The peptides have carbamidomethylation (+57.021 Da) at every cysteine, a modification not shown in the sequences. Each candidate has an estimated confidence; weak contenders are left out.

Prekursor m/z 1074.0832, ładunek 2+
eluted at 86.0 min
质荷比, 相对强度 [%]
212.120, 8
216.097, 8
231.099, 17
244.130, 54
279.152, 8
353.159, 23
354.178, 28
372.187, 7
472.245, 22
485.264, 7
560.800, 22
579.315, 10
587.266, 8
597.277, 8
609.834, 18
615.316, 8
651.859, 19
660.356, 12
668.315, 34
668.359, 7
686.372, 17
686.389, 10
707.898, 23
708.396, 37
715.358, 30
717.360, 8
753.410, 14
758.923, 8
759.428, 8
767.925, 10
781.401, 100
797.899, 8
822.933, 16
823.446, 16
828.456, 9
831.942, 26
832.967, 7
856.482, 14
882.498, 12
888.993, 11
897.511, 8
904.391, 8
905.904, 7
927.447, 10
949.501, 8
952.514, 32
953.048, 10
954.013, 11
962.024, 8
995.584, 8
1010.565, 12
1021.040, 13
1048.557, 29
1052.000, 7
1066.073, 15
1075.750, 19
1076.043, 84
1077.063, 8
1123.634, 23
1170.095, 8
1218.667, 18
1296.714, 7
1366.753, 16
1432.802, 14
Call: SHQPFAIPAVAVTITEIQPQ - 99%
PTMs: none
Elemental formula: C98H155N25O29
Theoretical neutral mass: 2146.1423 Da
Error: +4.5 ppm
Specificity: one end was not made by the enzyme
Stretches of unproven order: S1-Q3, P4-F5, P8-A9, A11-V12, T15-E16, P19-Q20
Assignments:
231.099,int. TE
244.130,y(2)
353.159,b(3)
354.178,y(3)-H2O
372.187,y(3)
485.264,y(4)
597.277,b(5)
609.834,b(12)²⁺
651.859,b(13)-NH3²⁺
660.356,b(13)²⁺
668.315,b(6)
707.898,b(14)-H2O²⁺
708.396,b(14)-NH3²⁺
715.358,y(6)
758.923,b(15)-NH3²⁺
759.428,b(15)-NH3²⁺+i
781.401,b(7)
822.933,b(16)-H2O²⁺
823.446,b(16)-NH3²⁺
828.456,y(7)
831.942,b(16)²⁺
949.501,b(9)
952.514,b(18)²⁺
1010.565,y(9)-H2O
1048.557,b(10)
1218.667,b(12)
1366.753,y(13)
1432.802,b(14)

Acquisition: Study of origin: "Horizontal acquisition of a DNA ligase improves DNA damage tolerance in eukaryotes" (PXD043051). Sample: Adineta vaga. Sample conditions: material: whole animal soluble protein extract. Digest: trypsin. Measured on timsTOF Pro.